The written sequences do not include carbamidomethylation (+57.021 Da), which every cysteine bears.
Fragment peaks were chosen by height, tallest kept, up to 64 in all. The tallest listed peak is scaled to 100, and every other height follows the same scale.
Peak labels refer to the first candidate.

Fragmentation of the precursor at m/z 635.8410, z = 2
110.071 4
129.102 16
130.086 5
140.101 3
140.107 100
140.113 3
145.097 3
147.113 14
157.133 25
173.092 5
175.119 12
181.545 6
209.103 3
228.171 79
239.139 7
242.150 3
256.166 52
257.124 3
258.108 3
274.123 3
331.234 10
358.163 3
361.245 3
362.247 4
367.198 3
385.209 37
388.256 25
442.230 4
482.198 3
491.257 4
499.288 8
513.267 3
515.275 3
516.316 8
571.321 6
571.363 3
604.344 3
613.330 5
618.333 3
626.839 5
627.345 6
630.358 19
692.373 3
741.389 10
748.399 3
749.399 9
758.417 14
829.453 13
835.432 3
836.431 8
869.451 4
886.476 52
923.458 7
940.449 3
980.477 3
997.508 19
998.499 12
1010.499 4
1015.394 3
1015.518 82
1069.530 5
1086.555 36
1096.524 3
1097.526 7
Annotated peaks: 129.102 -> y1-H2O; 130.086 -> y1-NH3; 147.113 -> y1; 157.133 -> a1; 228.171 -> a2; 239.139 -> b2-NH3; 242.150 -> GK[Propionyl] internal; 256.166 -> b2; 257.124 -> GAQ internal; 258.108 -> AEG internal; 331.234 -> y2; 367.198 -> b3-H2O; 385.209 -> b3; 388.256 -> y3; 442.230 -> b4; 499.288 -> y4-NH3; 513.267 -> b5; 516.316 -> y4; 613.330 -> y5-NH3; 626.839 -> p-H2O²⁺; 627.345 -> p-H2O²⁺ iso1; 630.358 -> y5; 741.389 -> y6-NH3; 758.417 -> y6; 829.453 -> y7; 869.451 -> y8-NH3; 886.476 -> y8; 940.449 -> b9; 997.508 -> y9-H2O; 998.499 -> y9-NH3; 1015.518 -> y9; 1069.530 -> y10-NH3; 1086.555 -> y10
Best hit: K[Propionyl]AEGAQNQGK[Propionyl]K
P(correct): 90%
Lower-ranked matches: -
Mods: propionylation on K1 and propionylation on K10
Chemical formula: C53H91N17O19
Calculated mass: 1269.6677 Da
Precursor error: -0.2 ppm
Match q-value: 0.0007
Protein: Ribosome-binding protein 1 (RRBP1, Q9P2E9)
Organism: Homo sapiens
Measured neutral mass: 1269.667 Da
Stretches of unproven order: none

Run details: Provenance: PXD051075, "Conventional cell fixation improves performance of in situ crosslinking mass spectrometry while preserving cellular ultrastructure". Species listed for the study: Escherichia coli and Homo sapiens. Recorded for this sample: strain: A549; material: cells; treatment: no fixation; dose: 1 mM labeling reagent; time: 30 min labeling; medium: Ham's F-12K with 10% FBS. Proteins were subjected to digestion with trypsin. Setup: Orbitrap Eclipse, HCD.